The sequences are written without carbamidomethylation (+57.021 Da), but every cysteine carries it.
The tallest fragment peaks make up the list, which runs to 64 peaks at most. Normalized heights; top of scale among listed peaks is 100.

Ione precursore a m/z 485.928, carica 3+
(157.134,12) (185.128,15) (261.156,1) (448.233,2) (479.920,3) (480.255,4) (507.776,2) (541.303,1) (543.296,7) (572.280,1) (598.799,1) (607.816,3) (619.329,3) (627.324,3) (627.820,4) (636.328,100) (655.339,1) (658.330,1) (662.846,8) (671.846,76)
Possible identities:
1. IAGEASRLPHYNK (prob. 99%)
Modifications: none; Elemental formula: C64H102N20O19; Share of listed intensity explained: 97%; Bond coverage: 8 of 12; Neutral mass: 1454.762 Da; Residues the ladder does not order: S6-L8, P9-Y11
Identified fragments:
a2	157.134
b2	185.128
y2	261.156
y12(3+)	448.233
parent-H2O(3+)	479.920
parent-NH3(3+)	480.255
y8(2+)	507.776
y9(2+)	543.296
y10(2+)	607.816
y11-H2O(2+)	627.324
y11-NH3(2+)	627.820
y11(2+)	636.328
b12(2+)	655.339
y5	658.330
y12-H2O(2+)	662.846
y12(2+)	671.846

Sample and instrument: Experimental condition: run type: standard. The spectra were recorded with HCD fragmentation. These are synthetic peptides, not a digest.